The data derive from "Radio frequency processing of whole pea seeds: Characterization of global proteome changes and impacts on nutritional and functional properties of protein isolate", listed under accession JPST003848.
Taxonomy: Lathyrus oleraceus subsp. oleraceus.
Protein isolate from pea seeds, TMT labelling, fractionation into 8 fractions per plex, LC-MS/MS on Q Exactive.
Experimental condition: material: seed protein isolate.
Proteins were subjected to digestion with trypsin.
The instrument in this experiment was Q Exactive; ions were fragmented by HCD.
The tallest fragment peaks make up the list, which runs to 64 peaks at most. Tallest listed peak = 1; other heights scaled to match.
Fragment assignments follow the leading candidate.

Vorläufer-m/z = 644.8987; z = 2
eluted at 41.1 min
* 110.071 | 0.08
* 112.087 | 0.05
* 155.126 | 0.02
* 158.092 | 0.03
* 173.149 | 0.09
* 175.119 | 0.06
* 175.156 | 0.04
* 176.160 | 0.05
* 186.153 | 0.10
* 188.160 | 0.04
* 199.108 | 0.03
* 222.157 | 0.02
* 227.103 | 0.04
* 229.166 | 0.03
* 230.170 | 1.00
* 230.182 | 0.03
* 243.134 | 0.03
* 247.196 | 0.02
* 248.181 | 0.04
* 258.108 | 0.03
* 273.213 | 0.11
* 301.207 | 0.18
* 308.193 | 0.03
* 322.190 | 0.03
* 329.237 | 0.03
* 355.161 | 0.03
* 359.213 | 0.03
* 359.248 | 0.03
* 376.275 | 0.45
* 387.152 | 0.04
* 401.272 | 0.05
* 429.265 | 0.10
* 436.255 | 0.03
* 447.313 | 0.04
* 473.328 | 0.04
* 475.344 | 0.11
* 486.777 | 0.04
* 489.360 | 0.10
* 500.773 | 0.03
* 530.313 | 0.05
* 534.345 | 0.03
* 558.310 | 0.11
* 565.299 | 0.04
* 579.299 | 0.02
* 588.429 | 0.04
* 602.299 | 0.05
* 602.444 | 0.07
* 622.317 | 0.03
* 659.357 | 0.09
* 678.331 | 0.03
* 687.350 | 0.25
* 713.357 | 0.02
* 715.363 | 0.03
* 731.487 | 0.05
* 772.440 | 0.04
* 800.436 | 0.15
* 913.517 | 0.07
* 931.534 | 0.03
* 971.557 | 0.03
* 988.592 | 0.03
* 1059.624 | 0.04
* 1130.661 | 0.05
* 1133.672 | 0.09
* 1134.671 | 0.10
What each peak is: {"y(1)": 376.275, "y(2)": 489.360, "y(3)": 602.444, "y(4)": 731.487, "y(6)": 988.592, "b(1)": 301.207, "b(2)": 429.265, "b(3)": 558.310, "b(4)": 687.350, "b(5)": 800.436, "b(6)": 913.517, "y(1)-NH3": 359.248, "y(6)-NH3": 971.557, "a(1)": 273.213, "a(2)": 401.272, "a(3)": 530.313, "a(4)": 659.357, "a(5)": 772.440, "internal QEE": 387.152, "whole tag": 230.170}
ID: [+229.1629]-AQEELIK[+229.1629] [0.99]
Modified residues: a TMT 6/10/11-plex tag on the N-terminus and a TMT 6/10/11-plex tag on K7; Elemental formula: C52[13C]8H103N11[15N]2O17; Precursor mass error: +1.9 ppm; Cleavages seen: 6 of 6